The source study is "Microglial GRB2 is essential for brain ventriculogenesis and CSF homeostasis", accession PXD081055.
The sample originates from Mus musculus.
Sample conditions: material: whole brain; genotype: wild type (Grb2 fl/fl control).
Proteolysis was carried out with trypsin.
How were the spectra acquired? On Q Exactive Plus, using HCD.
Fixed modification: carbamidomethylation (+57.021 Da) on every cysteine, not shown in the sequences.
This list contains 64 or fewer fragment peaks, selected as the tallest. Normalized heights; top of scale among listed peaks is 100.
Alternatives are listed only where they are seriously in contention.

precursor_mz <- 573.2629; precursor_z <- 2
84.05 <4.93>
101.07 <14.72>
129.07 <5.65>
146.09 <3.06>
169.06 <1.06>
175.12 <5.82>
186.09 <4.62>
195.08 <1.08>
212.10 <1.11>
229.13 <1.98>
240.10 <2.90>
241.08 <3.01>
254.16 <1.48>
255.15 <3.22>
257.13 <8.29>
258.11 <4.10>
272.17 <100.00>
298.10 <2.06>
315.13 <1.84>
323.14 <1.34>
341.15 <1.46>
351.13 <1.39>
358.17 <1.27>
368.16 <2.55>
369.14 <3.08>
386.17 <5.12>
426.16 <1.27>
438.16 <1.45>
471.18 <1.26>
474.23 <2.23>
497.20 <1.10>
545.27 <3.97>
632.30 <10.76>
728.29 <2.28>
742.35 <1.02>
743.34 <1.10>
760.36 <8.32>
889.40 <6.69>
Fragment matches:
- 175.12: y1
- 272.17: y2
- 474.23: y4
- 545.27: y5
- 632.30: y6
- 760.36: y7
- 889.40: y8
- 129.07: b2
- 257.13: b3
- 386.17: b4
- 254.16: y2-H2O
- 255.15: y2-NH3
- 742.35: y7-H2O
- 743.34: y7-NH3
- 240.10: b3-NH3
- 368.16: b4-H2O
- 369.14: b4-NH3
- 497.20: b5-NH3
- 101.07: a2
- 229.13: a3
- 358.17: a4
- 186.09: int(GQ)
- 258.11: int(QE)
- 315.13: int(GQE)
- 84.05: imm(E-H2O)
Leading candidate: AGQEQSASDPR
Assignment confidence: 0.99
Modifications: none
Calculated mass: 1144.5109 Da
Precursor mass error: +0.3 ppm
Explained intensity: 90%
Cleavages seen: 8 of 10
Stretches of unproven order: A1-G2, S8-D9